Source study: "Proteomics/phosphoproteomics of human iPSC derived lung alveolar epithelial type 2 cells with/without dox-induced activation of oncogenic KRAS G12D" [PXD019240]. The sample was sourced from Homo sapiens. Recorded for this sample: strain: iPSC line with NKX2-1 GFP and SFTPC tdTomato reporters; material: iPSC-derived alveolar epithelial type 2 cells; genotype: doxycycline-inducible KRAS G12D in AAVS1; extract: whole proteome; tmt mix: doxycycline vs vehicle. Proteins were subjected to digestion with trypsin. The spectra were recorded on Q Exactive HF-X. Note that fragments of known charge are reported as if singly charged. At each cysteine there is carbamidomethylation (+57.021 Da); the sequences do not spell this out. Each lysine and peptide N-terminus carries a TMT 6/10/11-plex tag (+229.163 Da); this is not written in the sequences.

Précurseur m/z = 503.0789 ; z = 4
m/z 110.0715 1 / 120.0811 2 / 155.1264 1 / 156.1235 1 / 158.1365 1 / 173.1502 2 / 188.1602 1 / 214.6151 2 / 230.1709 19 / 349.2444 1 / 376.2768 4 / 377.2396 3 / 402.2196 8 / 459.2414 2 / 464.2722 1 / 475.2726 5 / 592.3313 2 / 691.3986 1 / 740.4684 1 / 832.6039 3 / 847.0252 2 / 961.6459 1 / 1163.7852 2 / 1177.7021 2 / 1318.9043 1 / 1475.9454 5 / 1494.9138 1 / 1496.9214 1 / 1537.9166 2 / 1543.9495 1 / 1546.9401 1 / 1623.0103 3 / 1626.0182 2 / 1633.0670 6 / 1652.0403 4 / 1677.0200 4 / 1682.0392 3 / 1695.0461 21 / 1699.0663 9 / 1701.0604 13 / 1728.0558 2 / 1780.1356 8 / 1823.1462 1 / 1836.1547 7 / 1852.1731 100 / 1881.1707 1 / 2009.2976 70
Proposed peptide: FSQVKEVKK 90%
Theoretical neutral mass: 2008.2856 Da
Mass error: +0.4 ppm
Explained intensity: 35%
Protein's organism: Homo sapiens
Neutral mass: 2008.286 Da
Residues whose order the peaks leave open: V7-K8
What each peak is: 376.2768 (y1) | 832.6039 (y3) | 961.6459 (y4) | 1318.9043 (y5) | 1633.0670 (y8) | 377.2396 (b1) | 464.2722 (b2) | 592.3313 (b3) | 691.3986 (b4) | 1177.7021 (b6) | 349.2444 (a1) | 2009.2976 (prec) | 120.0811 (imm F) | 230.1709 (tag ion)